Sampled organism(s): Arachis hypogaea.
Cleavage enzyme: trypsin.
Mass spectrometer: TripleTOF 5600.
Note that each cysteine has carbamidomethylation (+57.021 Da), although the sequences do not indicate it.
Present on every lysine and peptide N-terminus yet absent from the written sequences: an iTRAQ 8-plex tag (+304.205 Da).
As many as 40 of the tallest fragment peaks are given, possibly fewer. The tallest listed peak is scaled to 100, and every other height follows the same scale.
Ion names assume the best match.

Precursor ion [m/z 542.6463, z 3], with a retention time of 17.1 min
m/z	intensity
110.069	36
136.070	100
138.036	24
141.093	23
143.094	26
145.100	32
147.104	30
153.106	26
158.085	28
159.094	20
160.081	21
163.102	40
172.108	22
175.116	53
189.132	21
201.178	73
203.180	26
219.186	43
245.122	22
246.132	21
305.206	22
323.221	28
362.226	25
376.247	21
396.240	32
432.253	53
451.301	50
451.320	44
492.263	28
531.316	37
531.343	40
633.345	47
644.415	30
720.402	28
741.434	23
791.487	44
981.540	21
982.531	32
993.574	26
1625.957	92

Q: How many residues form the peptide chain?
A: The peptide is 12 residues long.

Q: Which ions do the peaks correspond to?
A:
175.12,y_1
245.12,y_2-NH3
432.25,y_4
531.32,y_5
644.42,y_6
720.40,b_4
982.53,b_6
993.57,y_9

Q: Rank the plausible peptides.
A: RGDSVYLVGLSR
Match confidence: confident, 99%

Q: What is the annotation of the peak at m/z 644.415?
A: The ion y_6 accounts for m/z 644.415: the last 6 residues (LVGLSR), charge 1+.

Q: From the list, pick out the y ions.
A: y1, y4, y5, y6 and y9.

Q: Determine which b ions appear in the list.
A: b4 and b6.